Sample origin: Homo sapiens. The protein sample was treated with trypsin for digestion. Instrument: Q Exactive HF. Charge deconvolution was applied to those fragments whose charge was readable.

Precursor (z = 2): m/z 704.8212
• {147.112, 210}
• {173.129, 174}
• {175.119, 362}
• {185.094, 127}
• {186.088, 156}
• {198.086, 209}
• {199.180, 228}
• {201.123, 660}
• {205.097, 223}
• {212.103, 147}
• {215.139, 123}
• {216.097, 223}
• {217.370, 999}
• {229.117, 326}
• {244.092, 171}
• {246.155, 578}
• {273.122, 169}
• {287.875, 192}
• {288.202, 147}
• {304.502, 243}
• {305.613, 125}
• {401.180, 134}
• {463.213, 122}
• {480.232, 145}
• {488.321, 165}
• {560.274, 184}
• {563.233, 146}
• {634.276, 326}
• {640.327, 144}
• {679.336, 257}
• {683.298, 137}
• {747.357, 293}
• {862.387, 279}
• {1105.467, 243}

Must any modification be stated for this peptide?
No.

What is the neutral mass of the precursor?
1407.628 Da; that is (m/z − 1.00728) times 2.

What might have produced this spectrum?
FGVNEDLADSDAR [0.99]

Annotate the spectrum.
[(175.119, "y(1)"), (246.155, "y(2)"), (563.233, "y(5)"), (634.276, "y(6)"), (747.357, "y(7)"), (862.387, "y(8)"), (1105.467, "y(10)"), (205.097, "b(2)"), (401.180, "b(4)-NH3")]

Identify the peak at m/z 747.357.
For m/z 747.357, the assignment is y(7): the last 7 residues (LADSDAR), charge 1+.

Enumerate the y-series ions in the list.
y1, y2, y5, y6, y7, y8 and y10.

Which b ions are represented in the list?
b2.

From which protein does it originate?
Annexin A1 (ANXA1, P04083), residues 192 to 204.